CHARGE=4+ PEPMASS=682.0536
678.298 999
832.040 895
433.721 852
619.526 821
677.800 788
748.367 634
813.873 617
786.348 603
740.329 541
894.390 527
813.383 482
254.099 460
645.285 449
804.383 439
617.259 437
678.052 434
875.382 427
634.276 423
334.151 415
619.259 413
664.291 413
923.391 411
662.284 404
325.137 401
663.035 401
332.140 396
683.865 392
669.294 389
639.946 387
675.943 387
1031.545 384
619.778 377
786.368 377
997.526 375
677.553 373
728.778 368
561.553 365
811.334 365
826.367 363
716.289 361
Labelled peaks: 433.721 y8-H2O++ | 677.553 precursor-H2O++++ | 677.800 precursor-NH3++++ | 678.052 precursor-NH3++++ 13C | 678.298 precursor-NH3++++ 13C2 | 804.383 y15-H2O++ | 813.383 y15++ | 875.382 y23+++ | 923.391 b8-NH3+ | 997.526 y9+
First choice: TMHAHSQFC[Carbamidomethyl]MSGDHTLEGTEHAIK (about even)

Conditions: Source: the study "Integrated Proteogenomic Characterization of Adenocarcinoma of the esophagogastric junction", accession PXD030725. The sample under study is from Homo sapiens. The sample: material: esophagogastric junction tissue. The proteins were cleaved with trypsin. The mass spectrometer was autoflex.